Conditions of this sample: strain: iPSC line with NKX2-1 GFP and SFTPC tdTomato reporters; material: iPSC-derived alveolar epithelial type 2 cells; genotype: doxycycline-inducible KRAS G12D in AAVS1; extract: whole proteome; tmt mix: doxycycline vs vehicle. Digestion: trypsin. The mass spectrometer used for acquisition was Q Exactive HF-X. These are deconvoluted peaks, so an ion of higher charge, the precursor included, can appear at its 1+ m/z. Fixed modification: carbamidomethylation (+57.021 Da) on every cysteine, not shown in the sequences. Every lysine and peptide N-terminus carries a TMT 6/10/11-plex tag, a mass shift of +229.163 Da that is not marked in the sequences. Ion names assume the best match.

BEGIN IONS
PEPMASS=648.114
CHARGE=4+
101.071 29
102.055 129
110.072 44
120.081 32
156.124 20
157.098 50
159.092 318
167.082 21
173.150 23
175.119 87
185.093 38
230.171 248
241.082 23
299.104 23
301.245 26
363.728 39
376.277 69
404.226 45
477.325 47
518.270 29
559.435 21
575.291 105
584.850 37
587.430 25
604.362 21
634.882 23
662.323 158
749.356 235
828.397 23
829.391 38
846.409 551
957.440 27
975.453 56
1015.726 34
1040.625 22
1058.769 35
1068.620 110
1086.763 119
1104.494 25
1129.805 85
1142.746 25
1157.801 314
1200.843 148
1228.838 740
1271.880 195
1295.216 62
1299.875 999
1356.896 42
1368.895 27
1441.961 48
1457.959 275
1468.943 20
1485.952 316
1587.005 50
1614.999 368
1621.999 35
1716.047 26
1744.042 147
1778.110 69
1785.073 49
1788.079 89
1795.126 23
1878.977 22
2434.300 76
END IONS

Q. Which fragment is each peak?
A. 175.12 y1+ +R; 404.23 y4+ +GTA; 518.27 y5+ +N; 575.29 y6+ +G; 662.32 y7+ +S; 749.36 y8+ +S; 846.41 y9+ +P; 975.45 y10+ +E; 1104.49 y11+ +E; 587.43 b1+ +K; 1015.73 b3+ +KA; 1086.76 b4+ +A; 1157.80 b5+ +A; 1228.84 b6+ +A; 1299.88 b7+ +A; 1485.95 b8+ +W; 1615.00 b9+ +E; 1744.04 b10+ +E; 828.40 y9-H2O+; 957.44 y10-H2O+; 559.44 a1+; 1058.77 a4+; 1129.81 a5+; 1200.84 a6+; 1271.88 a7+; 1457.96 a8+; 1587.01 a9+; 1716.05 a10+; 157.10 internal-PS-CO; 167.08 internal-PS-H2O; 185.09 internal-PS; 102.06 E immonium; 159.09 W immonium; 230.17 cleaved tag

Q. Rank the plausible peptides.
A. KKAAAAAWEEPSSGNGTAR [99%]

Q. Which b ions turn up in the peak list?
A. b1, b3, b4, b5, b6, b7, b8, b9 and b10.

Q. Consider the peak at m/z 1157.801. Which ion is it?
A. m/z 1157.801 is b5+: the first 5 residues (KKAAA), charge 1+.

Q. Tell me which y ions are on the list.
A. y1, y4, y5, y6, y7, y8, y9, y10 and y11.